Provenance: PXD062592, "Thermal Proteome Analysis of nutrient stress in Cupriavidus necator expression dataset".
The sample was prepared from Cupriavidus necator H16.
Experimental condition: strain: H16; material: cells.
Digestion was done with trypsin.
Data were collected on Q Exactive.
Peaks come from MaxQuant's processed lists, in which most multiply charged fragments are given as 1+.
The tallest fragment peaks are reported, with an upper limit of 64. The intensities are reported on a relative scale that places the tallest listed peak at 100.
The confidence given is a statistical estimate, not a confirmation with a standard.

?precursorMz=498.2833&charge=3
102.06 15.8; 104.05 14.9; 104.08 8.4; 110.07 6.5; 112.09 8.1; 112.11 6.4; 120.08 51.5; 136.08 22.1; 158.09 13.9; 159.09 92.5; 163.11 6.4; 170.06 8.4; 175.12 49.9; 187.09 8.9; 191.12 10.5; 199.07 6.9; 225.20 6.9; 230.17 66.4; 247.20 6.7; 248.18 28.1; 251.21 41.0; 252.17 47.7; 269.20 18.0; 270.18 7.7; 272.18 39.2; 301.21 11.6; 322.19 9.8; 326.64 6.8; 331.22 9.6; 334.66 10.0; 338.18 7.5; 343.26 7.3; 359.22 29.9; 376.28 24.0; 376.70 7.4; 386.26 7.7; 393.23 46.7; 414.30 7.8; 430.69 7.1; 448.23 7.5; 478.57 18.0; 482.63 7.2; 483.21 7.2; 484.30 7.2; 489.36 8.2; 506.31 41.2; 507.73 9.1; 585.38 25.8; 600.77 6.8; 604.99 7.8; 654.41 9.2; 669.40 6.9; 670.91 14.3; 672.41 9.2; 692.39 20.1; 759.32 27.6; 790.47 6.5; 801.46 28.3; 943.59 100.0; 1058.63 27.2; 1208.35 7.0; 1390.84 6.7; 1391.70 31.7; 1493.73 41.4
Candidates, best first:
#1 (tmt)-EILSEWIAFR (high, 99%)
Modifications: a TMT 6/10/11-plex tag on the N-terminus
Formula: C68[13C]4H110N15[15N]O18
Calculated monoisotopic mass: 1491.8289 Da
Intensity explained: 42%
Backbone bonds with an ion: 8 of 9
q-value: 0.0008
Taxon: Cupriavidus necator
Precursor neutral mass: 1491.828 Da
Order not shown by the fragments: none
Matched peaks:
102.06: imm(E)
112.09: imm(R-NH3)
120.08: imm(F)
158.09: y(1)-NH3
159.09: imm(W)
175.12: y(1)
230.17: whole tag
322.19: y(2)
331.22: a(1)
338.18: y(5)-NH3²⁺
359.22: b(1)
393.23: y(3)
506.31: y(4)
585.38: b(3)
654.41: b(4)-H2O
672.41: b(4)
692.39: y(5)
801.46: b(5)